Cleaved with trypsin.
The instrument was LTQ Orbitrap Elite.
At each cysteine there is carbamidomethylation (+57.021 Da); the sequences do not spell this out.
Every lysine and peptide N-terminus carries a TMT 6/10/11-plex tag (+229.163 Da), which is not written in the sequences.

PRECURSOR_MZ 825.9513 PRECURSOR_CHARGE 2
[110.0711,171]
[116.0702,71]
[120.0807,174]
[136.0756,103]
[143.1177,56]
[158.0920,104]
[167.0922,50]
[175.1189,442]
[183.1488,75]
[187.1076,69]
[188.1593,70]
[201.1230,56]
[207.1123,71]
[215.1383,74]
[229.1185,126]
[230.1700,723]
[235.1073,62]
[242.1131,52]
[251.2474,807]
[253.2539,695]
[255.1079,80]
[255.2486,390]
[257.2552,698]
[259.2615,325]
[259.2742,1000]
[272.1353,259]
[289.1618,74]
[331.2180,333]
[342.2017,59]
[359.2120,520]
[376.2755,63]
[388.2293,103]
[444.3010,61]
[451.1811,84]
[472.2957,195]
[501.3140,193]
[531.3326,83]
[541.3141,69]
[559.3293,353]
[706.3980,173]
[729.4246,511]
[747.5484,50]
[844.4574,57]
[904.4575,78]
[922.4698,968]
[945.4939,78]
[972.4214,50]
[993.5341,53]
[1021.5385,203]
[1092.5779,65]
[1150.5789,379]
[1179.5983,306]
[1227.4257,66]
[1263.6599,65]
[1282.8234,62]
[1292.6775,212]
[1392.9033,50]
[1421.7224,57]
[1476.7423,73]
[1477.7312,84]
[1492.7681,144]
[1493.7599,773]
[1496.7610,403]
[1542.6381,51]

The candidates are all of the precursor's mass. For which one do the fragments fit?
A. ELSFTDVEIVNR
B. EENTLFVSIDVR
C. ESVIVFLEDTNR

(A)
b and y ions matched to peaks: 18 for A, 3 for B and 4 for C.

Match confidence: firm, 99%
Explained peaks: imm(F) = 120.0807, y(1)-NH3 = 158.0920, y(1) = 175.1189, LS internal = 201.1230, SF-CO internal = 207.1123, VE internal = 229.1185, cleaved tag = 230.1700, SF internal = 235.1073, y(2)-NH3 = 272.1353, y(2) = 289.1618, a(1) = 331.2180, VEI internal = 342.2017, b(1) = 359.2120, y(3) = 388.2293, a(2) = 444.3010, SFTD internal = 451.1811, b(2) = 472.2957, y(4) = 501.3140, a(3) = 531.3326, b(3)-H2O = 541.3141, b(3) = 559.3293, b(4) = 706.3980, y(6) = 729.4246, y(7) = 844.4574, b(6)-H2O = 904.4575, b(6) = 922.4698, y(8) = 945.4939, b(7) = 1021.5385, y(9) = 1092.5779, b(8) = 1150.5789, y(10) = 1179.5983, b(9) = 1263.6599, y(11) = 1292.6775